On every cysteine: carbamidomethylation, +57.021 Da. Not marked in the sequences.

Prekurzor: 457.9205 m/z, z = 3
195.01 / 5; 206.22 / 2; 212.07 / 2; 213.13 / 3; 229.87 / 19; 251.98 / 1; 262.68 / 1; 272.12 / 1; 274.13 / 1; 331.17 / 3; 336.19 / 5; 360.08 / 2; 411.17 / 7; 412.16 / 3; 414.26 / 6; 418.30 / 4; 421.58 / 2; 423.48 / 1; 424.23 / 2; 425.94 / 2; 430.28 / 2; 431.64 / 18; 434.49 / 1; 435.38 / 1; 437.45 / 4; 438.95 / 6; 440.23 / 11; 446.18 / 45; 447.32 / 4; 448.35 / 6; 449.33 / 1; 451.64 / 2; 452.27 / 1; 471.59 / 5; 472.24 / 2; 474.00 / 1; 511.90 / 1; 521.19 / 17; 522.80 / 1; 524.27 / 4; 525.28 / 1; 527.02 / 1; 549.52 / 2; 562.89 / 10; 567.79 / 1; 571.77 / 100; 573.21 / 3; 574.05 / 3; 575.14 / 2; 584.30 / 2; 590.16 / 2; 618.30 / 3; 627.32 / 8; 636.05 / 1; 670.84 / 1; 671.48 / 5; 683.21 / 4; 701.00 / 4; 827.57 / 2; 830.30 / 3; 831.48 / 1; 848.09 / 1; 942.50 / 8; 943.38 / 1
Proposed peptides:
  TQTVDGVFIHVR (99%)
Modifications: none
Formula: C61H98N18O18
Calculated mass: 1370.7306 Da
Precursor error: +6.6 ppm
Explained intensity: 55%
Bond coverage: 7 of 11
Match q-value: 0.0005
Source protein: Exopolysaccharide biosynthesis polyprenyl glycosylphosphotransferase (C8U37_10234, A0A2T5IQ32)
Species: Trichococcus patagoniensis
Explained peaks:
b2-NH3	213.13
b2	229.87
b3	331.17
y5++	336.19
y3	411.17
y7++	414.26
y9++	521.19
y4	524.27
y4 M+1	525.28
y10-H2O++	562.89
y10++	571.77
y11-NH3++ or y11-H2O++	627.32
y5	671.48
b7-H2O	683.21
b8-H2O	830.30
b8-H2O M+1	831.48
y8	942.50
y8 M+1	943.38

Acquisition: This one is from Trichococcus patagoniensis. Sample conditions: strain: DSM 18806T; material: cells; treatment: growth at 30 °C; extract: French press lysate, in-gel tryptic digest; fraction: gel slice b. The protein sample was treated with trypsin for digestion. How were the spectra acquired? On LTQ Orbitrap, using CID. Fragments were measured at unit resolution, so match them within 0.5 m/z.